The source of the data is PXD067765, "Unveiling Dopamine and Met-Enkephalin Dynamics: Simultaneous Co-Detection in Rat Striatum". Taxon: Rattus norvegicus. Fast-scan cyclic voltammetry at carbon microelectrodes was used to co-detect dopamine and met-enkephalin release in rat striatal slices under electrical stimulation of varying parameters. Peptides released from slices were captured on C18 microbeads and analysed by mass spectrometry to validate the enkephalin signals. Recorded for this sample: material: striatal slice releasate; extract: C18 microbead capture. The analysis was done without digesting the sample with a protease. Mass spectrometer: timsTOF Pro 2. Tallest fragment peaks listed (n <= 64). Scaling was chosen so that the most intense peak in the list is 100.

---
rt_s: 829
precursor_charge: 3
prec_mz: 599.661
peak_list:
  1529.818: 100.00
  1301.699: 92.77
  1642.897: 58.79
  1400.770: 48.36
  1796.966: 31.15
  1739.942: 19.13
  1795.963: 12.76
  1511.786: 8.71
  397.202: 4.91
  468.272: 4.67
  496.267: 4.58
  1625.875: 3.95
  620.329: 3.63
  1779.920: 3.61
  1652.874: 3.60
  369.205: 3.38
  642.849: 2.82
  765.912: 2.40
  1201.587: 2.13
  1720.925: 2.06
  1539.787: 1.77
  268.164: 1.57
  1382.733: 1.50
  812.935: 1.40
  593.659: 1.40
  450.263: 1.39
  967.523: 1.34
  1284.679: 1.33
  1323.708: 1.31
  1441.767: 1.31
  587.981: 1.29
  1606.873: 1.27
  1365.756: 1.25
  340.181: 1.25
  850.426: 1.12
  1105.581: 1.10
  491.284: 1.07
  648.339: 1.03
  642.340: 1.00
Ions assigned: y4 at 491.28 | y5 +E at 620.33 | y7 +TE at 850.43 | y9 +VR at 1105.58 | y11 +PV at 1301.70 | y12 +V at 1400.77 | y13 +E at 1529.82 | y14 +I at 1642.90 | y15 +P at 1739.94 | b3 +GPI at 268.16 | b4 +E at 397.20 | b5 +V at 496.27 | y11-NH3 at 1284.68 | y11-H2O++ at 642.34 | y11-NH3++ at 642.85 | y12-H2O at 1382.73 | y13-H2O at 1511.79 | y14-NH3 at 1625.88 | y14-H2O++ at 812.94 | a4 at 369.21 | a5 at 468.27 | parent-H2O+++ at 593.66 | parent at 1796.97 | internal PIE at 340.18
Shortlist:
1) GPIEVPVVRTEERKTS	0.99
Mods: none; Calculated mass: 1795.9792 Da; Matched intensity: 91%; Cleavages seen: 9 of 15; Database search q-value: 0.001; Protein's organism: Rattus norvegicus; Observed mass: 1795.961 Da; Residues the ladder does not order: P6-V7, V8-R9, T10-E11, R13-S16